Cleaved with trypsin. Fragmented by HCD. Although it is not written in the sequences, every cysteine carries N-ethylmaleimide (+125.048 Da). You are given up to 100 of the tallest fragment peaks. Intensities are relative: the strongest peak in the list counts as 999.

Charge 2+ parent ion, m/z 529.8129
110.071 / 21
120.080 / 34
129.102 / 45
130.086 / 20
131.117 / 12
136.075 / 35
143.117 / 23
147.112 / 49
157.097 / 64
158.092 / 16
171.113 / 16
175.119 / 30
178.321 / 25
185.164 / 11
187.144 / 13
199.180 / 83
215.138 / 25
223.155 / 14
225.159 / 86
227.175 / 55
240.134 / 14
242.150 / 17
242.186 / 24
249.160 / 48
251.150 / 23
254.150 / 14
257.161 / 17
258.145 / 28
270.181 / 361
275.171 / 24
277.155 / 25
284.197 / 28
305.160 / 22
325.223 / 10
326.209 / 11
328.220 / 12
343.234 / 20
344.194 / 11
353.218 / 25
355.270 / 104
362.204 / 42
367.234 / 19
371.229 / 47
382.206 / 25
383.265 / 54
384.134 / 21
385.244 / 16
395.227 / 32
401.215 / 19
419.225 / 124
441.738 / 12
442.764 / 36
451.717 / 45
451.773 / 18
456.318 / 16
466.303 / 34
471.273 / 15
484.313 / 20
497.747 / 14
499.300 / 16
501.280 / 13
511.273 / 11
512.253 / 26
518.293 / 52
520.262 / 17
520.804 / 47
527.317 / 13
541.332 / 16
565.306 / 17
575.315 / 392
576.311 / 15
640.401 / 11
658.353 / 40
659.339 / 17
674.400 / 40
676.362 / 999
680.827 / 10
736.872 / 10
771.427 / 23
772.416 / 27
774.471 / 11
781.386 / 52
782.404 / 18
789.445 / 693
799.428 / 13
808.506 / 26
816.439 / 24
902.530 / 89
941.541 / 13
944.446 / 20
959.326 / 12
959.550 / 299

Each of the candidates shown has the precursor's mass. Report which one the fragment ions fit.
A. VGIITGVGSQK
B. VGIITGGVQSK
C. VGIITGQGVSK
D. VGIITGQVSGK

A (VGIITGVGSQK). Count of matched b and y ions: 18 for A, 15 for B, 14 for C and 14 for D.

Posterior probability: 0.99
Fragment matches: 129.10 is a_2 | 130.09 is y_1-NH3 | 143.12 is GI-CO internal | 147.11 is y_1 | 157.10 is b_2 | 171.11 is GI internal | 187.14 is IT-CO internal | 199.18 is II-CO internal | 215.14 is IT internal | 227.18 is II internal | 242.19 is a_3 | 257.16 is y_2-H2O | 258.15 is y_2-NH3 | 270.18 is b_3 | 275.17 is y_2 | 284.20 is GII internal | 344.19 is y_3-H2O | 355.27 is a_4 | 362.20 is y_3 | 371.23 is ITGV internal | 383.27 is b_4 | 385.24 is GIIT internal | 395.23 is y_8^2 | 401.22 is y_4-H2O | 419.23 is y_4 | 442.76 is y_9-H2O^2 | 451.77 is y_9^2 | 456.32 is a_5 | 466.30 is b_5-H2O | 471.27 is y_10-H2O^2 | 484.31 is b_5 | 518.29 is y_5 | 520.80 is precursor-H2O^2 | 541.33 is b_6 | 575.32 is y_6 | 640.40 is b_7 | 658.35 is y_7-H2O | 659.34 is y_7-NH3 | 676.36 is y_7 | 772.42 is y_8-NH3 | 789.45 is y_8 | 902.53 is y_9 | 941.54 is y_10-H2O | 959.55 is y_10